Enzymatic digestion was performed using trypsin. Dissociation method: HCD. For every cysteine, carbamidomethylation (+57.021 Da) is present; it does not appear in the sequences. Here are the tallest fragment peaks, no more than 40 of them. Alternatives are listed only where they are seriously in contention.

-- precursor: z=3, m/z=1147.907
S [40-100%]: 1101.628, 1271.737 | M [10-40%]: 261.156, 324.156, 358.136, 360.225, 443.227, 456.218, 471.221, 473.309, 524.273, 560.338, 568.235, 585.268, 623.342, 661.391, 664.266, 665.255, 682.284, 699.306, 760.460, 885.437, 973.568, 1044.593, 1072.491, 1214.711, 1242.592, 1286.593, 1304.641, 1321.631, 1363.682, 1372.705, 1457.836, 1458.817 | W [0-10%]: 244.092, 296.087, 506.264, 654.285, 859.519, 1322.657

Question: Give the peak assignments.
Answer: y(2) = 261.156; y(3) = 360.225; y(4) = 473.309; y(5) = 560.338; y(6) = 661.391; y(7) = 760.460; y(8) = 859.519; y(9) = 973.568; y(10) = 1044.593; y(11) = 1101.628; y(12) = 1214.711; y(13) = 1271.737; y(14) = 1457.836; b(2) = 244.092; b(4) = 358.136; b(5) = 471.221; b(6) = 585.268; b(7) = 699.306; b(13) = 1321.631; y(26)-17^2 = 1363.682; b(6)-17 = 568.235; b(7)-17 = 682.284; a(5) = 443.227; int. PPE = 324.156; int. PPESL = 524.273; int. PPESLV = 623.342

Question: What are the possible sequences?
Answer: {"DQGGINNPPESLVFDGENTWGIGANVVTSLVNK": 0.99}